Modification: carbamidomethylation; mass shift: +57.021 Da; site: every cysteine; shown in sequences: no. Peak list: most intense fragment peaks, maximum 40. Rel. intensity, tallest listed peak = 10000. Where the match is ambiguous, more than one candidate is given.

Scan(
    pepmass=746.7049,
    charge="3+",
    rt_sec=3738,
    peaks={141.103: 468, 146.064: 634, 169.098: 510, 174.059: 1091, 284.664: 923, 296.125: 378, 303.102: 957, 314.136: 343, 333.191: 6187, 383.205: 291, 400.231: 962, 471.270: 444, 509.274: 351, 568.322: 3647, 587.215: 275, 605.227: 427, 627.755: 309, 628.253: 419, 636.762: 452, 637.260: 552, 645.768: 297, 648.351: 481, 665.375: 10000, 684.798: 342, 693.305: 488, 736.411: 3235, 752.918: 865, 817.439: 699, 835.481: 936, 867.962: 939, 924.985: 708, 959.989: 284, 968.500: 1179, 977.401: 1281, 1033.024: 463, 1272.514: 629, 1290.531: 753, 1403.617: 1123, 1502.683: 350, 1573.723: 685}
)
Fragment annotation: y4 400.231 | y5 471.270 | y6 568.322 | y6²⁺ 284.664 | y7 665.375 | y7²⁺ 333.191 | y8 736.411 | y9 835.481 | y15²⁺ 752.918 | y16²⁺ 817.439 | y17²⁺ 867.962 | y18²⁺ 924.985 | y19²⁺ 968.500 | y20²⁺ 1033.024 | b1 174.059 | b2 303.102 | b5 605.227 | b8 977.401 | b11 1290.531 | b11²⁺ 645.768 | b12 1403.617 | b13 1502.683 | b14 1573.723 | y4-NH3 383.205 | y7-NH3 648.351 | y19-NH3²⁺ 959.989 | b5-H2O 587.215 | b11-H2O 1272.514 | b11-H2O²⁺ 636.762 | b11-NH3²⁺ 637.260 | b12-H2O²⁺ 693.305 | a1 146.064 | internal-AP-CO 141.103 | internal-AP 169.098 | internal-PES-H2O 296.125 | internal-PES 314.136
Possible sequences:
1. (+42.01)-MESNTESRPESLVAPPAPAGR, 90%
PTMs: acetylation on the N-terminus | Molecular formula: C93H152N28O34S | Calculated mass: 2237.0746 Da | Bond coverage: 14 of 20 | Source protein: Photoreceptor-specific nuclear receptor (NR2E3, Q9Y5X4) | Position in protein: 135-155 | Species: Homo sapiens | Precursor neutral mass: 2237.093 Da | Residues whose order the peaks leave open: S7-R8, P9-S11, P18-R21

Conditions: Sampled organism(s): Homo sapiens. Peptide fragmentation: HCD.